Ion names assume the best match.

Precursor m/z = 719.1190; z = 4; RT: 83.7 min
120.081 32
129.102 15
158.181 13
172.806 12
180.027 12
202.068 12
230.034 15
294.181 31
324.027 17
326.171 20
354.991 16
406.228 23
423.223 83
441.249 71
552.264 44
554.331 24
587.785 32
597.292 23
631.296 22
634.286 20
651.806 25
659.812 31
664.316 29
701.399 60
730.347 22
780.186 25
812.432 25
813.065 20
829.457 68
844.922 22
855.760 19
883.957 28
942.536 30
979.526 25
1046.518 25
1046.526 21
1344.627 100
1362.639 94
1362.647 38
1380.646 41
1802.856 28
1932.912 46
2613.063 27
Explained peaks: imm. F = 120.081; y1-18 = 129.102; y2 = 294.181; int. PLD = 326.171; int. PPLD = 423.223; y3 = 441.249; int. PPLDE = 552.264; y4 = 554.331; b10-18^2+ = 587.785; b11-18^2+ = 631.296; y5 = 701.399; b13-18^2+ = 730.347; y6-17 = 812.432; y6 = 829.457; y7 = 942.536; b12-18 = 1362.647; b12 = 1380.646; b16 = 1802.856
Putative peptide: EVVISHHNFESTPPLDELQFIFFK [probable, 90%]
Elemental formula: C136H197N31O38 | Monoisotopic mass: 2872.4436 Da | Precursor mass error: +1.2 ppm | Intensity explained: 49% | Backbone bonds with an ion: 8 of 23 | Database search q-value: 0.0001 | Measured neutral mass: 2872.447 Da

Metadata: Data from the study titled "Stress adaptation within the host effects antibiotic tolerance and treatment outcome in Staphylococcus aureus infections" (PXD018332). Species of origin: Staphylococcus aureus. Experimental condition: extract: insoluble protein fraction, trypsin digest. Protease: trypsin. Tandem mass spectra were obtained on Q Exactive.